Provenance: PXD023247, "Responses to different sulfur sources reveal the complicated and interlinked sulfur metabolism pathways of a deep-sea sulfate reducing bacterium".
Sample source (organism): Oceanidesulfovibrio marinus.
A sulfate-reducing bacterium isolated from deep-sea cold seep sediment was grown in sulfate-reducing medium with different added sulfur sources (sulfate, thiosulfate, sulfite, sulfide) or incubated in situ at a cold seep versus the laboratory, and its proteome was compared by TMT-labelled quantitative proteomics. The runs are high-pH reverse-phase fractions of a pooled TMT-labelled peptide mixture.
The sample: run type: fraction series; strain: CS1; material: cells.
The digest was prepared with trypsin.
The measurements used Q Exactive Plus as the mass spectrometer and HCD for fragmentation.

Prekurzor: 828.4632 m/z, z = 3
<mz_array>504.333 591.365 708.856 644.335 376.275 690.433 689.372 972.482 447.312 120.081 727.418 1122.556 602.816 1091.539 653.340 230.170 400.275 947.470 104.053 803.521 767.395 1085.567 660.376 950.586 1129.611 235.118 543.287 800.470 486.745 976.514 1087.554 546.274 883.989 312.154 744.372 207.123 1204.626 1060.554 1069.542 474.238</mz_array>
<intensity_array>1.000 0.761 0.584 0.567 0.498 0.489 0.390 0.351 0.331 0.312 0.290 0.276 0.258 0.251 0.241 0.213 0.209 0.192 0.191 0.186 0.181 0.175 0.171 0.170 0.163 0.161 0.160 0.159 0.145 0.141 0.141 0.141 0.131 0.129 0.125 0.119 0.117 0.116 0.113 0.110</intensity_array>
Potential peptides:
* [TMT6plex]-STLESTGADLTEVFIVSGAK[TMT6plex] - firm
Mass error: +4.2 ppm
Matched intensity: 44%
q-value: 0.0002
Species: Oceanidesulfovibrio marinus
Labelled peaks: 376.275 y1, 447.312 y2, 504.333 y3, 591.365 y4, 690.433 y5, 803.521 y6, 950.586 y7, 660.376 b4, 976.514 b8, 1091.539 b9, 1204.626 b10, 120.081 imm F, 230.170 cleaved tag